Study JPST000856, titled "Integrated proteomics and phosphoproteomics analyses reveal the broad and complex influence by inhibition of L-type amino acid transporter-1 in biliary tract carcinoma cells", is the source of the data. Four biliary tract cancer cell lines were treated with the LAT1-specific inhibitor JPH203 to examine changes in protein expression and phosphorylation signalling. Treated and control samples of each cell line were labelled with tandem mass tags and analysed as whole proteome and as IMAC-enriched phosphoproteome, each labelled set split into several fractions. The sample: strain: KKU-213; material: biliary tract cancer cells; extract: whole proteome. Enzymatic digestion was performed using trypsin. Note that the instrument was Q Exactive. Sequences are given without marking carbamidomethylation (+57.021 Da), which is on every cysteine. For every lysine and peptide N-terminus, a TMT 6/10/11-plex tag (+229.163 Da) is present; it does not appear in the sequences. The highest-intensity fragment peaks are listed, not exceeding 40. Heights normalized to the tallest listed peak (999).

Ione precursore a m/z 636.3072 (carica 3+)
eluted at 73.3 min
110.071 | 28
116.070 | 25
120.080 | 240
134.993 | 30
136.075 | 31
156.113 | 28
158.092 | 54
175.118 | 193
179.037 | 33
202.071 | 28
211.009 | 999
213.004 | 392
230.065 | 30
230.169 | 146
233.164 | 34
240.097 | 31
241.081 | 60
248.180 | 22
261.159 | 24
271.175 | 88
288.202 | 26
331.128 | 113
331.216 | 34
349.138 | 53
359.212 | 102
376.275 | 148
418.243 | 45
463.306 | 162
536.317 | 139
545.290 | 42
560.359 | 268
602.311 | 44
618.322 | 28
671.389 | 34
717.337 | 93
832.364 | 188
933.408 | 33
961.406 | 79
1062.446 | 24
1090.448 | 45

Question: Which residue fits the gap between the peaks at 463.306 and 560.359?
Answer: The gap equals 97.053 and corresponds to proline (P), which has a residue mass of 97.053.

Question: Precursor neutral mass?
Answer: A neutral mass of 1905.900 Da follows from (m/z − 1.00728) × 3.

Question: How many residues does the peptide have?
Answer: It contains 12 residues.

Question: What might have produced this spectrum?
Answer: EWGDDEEEQPSK 99%

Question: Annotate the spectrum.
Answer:
m/z 230.169: whole tag
m/z 331.216: a1
m/z 359.212: b1
m/z 376.275: y1
m/z 463.306: y2
m/z 545.290: b2
m/z 560.359: y3
m/z 602.311: b3
m/z 671.389: y4-NH3
m/z 717.337: b4
m/z 832.364: b5
m/z 933.408: a6
m/z 961.406: b6
m/z 1062.446: a7
m/z 1090.448: b7

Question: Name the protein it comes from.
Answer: Spliceosome associated factor 3, U4/U6 recycling protein (SART3, Q15020), residues 632 to 643.

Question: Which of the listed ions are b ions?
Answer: b1, b2, b3, b4, b5, b6 and b7.

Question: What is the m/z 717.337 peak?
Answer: The ion at m/z 717.337 is b4, corresponding to the first 4 residues (EWGD), charge 1+.